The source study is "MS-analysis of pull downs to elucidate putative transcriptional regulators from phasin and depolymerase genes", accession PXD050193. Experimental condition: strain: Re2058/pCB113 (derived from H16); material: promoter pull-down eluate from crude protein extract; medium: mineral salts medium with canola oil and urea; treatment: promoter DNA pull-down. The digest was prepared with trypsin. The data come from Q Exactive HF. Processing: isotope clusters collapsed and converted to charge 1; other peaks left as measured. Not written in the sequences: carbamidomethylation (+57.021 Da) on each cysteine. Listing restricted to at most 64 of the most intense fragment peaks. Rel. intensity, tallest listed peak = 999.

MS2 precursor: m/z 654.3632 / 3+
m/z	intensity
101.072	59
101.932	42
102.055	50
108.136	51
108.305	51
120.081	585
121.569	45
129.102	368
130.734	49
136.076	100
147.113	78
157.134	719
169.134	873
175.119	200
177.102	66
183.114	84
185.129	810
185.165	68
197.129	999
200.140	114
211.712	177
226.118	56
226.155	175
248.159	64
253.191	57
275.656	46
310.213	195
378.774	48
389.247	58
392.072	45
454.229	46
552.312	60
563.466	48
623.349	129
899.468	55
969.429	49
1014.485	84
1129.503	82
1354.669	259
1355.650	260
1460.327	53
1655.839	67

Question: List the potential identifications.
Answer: ALIPVLPKDDEFAYTIR 99%

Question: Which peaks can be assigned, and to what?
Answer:
102.055 → E immonium
120.081 → F immonium
136.076 → Y immonium
157.134 → a2
169.134 → internal PV-CO
175.119 → y1
185.129 → b2
197.129 → internal PV
226.155 → internal PK
310.213 → internal IPV
389.247 → y3
552.312 → y4
623.349 → y5
899.468 → y7
1014.485 → y8
1129.503 → y9
1354.669 → y11
1655.839 → b15-H2O